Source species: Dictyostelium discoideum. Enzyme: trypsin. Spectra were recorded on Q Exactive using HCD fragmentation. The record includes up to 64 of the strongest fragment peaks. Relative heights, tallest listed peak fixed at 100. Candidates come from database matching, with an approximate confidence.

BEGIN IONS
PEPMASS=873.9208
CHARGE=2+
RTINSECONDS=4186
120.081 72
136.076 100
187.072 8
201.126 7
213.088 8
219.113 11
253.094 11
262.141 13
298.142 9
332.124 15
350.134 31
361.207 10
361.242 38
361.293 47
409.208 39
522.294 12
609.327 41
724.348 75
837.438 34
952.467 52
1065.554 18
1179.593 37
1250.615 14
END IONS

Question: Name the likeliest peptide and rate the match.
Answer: EGYFANIDIN[Deamidated]SLFDK - 99%

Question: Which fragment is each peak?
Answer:
136.076 immonium Y
724.348 y6
120.081 immonium F
952.467 y8
609.327 y5
409.208 y3
1179.593 y10
837.438 y7
350.134 b3
1065.554 y9
332.124 b3-H2O
262.141 y2
522.294 y4
219.113 internal FA
187.072 b2
201.126 internal SL

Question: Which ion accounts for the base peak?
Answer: The signal at m/z 136.076 is annotated immonium Y: the immonium ion of tyrosine.